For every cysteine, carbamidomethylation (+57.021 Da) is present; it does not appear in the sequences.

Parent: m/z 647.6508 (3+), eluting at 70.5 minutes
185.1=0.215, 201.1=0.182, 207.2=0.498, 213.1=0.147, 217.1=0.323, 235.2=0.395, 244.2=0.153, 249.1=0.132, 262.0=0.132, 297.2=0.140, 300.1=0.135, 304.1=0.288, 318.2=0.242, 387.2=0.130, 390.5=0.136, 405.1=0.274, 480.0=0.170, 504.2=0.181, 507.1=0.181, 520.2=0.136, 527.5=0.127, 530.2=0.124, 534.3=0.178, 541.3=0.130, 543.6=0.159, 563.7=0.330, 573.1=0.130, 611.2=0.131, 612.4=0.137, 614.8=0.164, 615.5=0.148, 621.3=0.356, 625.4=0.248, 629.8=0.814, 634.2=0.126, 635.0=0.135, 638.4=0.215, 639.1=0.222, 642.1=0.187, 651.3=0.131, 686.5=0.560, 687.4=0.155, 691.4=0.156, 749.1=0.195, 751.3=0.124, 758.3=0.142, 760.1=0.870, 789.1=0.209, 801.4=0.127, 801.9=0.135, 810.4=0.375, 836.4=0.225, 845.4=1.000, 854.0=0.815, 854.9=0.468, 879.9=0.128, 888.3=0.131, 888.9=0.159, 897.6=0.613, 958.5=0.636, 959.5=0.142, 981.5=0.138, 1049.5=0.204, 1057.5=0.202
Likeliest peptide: FSSTFINSVISHTDTER [firm, 99%]
Modified residues: none
Matched intensity: 54%
Bonds covered: 13 of 16
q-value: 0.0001
From protein: Condensin-2 complex subunit D3 (Ncapd3, Q6ZQK0)
Residues whose order the peaks leave open: D14-R17
Peak labels: {"a2": 207.2, "b2-H2O": 217.1, "b2": 235.2, "y2 or b3-H2O": 304.1, "y3-H2O": 387.2, "y3 or b4-H2O": 405.1, "y8 2+": 480.0, "y4": 520.2, "y10 2+": 573.1, "y5": 621.3, "y11 2+": 629.8, "y12 2+": 686.5, "y6": 758.3, "y13 2+": 760.1, "y14 2+": 810.4, "y7": 845.4, "y15 2+": 854.0, "y16 2+": 897.6, "y8": 958.5, "y8 isotope": 959.5, "y9": 1057.5}

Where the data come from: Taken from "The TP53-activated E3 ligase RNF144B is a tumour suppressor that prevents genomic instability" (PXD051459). Species: Mus musculus. The study asks which proteins the TP53 target E3 ubiquitin ligase RNF144B controls during suppression of transformation. Oncogene-expressing (E1A and HRas G12V) mouse embryonic fibroblasts carrying a control shRNA against Renilla luciferase or an shRNA against Rnf144b were compared by label-free steady-state proteomics in three biological replicates each. The sample: material: oncogene-expressing (E1A, HRas G12V) mouse embryonic fibroblasts; genotype: control shRNA (Renilla); medium: DMEM with 10% FBS. The enzyme used for digestion was trypsin. Recorded with HCD fragmentation (instrument: Orbitrap Eclipse). Fragments were measured at unit resolution, so match them within 0.5 m/z.